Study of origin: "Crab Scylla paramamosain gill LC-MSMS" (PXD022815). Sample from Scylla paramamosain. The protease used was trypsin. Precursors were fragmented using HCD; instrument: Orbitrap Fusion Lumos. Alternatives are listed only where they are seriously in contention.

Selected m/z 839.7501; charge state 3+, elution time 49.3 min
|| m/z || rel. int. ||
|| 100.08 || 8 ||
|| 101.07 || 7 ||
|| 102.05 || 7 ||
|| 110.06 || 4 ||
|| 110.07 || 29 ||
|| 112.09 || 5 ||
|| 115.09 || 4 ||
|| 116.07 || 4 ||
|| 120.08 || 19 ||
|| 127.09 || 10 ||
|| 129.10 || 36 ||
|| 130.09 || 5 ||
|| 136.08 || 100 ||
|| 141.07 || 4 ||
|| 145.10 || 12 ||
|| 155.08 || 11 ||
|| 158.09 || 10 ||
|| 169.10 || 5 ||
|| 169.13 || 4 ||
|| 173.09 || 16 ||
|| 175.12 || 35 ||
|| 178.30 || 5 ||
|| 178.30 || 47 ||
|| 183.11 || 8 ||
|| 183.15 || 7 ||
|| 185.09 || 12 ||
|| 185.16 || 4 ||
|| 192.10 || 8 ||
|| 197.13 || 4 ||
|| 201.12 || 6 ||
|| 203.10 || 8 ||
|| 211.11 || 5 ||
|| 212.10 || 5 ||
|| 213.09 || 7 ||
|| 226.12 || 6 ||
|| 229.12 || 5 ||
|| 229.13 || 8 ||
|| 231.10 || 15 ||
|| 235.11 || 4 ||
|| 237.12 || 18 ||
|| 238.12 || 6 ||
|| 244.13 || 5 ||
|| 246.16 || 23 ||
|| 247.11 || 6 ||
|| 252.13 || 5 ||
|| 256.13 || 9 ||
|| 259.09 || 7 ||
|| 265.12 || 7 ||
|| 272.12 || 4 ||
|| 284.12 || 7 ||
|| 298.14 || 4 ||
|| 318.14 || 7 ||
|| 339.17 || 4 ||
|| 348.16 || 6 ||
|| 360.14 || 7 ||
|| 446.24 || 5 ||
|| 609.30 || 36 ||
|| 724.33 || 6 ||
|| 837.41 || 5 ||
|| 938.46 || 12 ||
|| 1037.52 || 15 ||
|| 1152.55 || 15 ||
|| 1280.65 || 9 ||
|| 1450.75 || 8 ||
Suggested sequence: ATYTTATEEVGLKDVTLDYAEAR (confidence 99%)
Elemental formula: C109H173N27O41; Monoisotopic mass: 2516.2282 Da; Precursor mass error: +0.1 ppm; Share of listed intensity explained: 59%; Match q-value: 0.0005; Protein: Basement membrane-specific heparan sulfate proteoglycan core protein (O3P69_003490, A0AAW0UMJ9); Residues: 568-590; Protein's organism: Scylla paramamosain; Measured neutral mass: 2516.228 Da
Fragment assignments: {"136.08": "imm. Y", "175.12": "y(1)", "246.16": "y(2)", "237.12": "int(TY-CO)", "173.09": "b(2)", "231.10": "int(TE)", "1152.55": "y(10)", "1037.52": "y(9)", "185.09": "int(TT-H2O)", "145.10": "a(2)", "938.46": "y(8)", "155.08": "b(2)-H2O", "158.09": "y(1)-NH3", "1280.65": "y(11)", "183.11": "int(VT-H2O)", "1450.75": "y(13)", "203.10": "int(TT)", "229.13": "y(2)-NH3", "265.12": "int(TY)", "360.14": "int(TEE)", "259.09": "int(EE)", "102.05": "imm. E", "318.14": "b(3)-H2O", "213.09": "int(TE-H2O)", "247.11": "int(TY-H2O)", "724.33": "y(6)", "201.12": "int(VT)", "229.12": "int(EV)", "112.09": "imm. R-NH3", "837.41": "y(7)", "211.11": "int(EV-H2O)", "446.24": "y(4)", "244.13": "int(KD)", "272.12": "int(AEA)", "235.11": "int(YA)"}